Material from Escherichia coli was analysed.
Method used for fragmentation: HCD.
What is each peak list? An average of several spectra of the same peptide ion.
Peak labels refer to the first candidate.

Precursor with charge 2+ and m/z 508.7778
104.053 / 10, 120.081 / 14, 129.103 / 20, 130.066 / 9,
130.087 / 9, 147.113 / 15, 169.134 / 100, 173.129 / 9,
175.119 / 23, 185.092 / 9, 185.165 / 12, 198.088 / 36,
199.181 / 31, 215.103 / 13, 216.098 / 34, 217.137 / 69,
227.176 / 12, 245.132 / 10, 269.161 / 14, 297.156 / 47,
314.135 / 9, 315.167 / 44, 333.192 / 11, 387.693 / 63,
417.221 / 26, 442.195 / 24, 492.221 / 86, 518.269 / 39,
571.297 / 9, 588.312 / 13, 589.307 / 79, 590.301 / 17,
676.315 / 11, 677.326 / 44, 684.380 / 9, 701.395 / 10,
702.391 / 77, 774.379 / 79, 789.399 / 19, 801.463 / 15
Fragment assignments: 175.119 (y1); 417.221 (y5); 518.269 (y6); 589.307 (y7); 702.391 (y8); 801.463 (y9); 216.098 (b2); 315.167 (b3); 571.297 (y7-18); 684.380 (y8-18); 198.088 (b2-18); 297.156 (b3-18); 590.301 (y7 13C)
Candidates:
- [Carbamyl]-ATVLATGGAGR | very strong, 99%
Mods: carbamylation on the N-terminus; Molecular formula: C41H73N15O15; Calculated monoisotopic mass: 1015.5411 Da; Intensity explained: 38%; Protein's organism: Escherichia coli; Residues the ladder does not order: A1-T2, G7-G10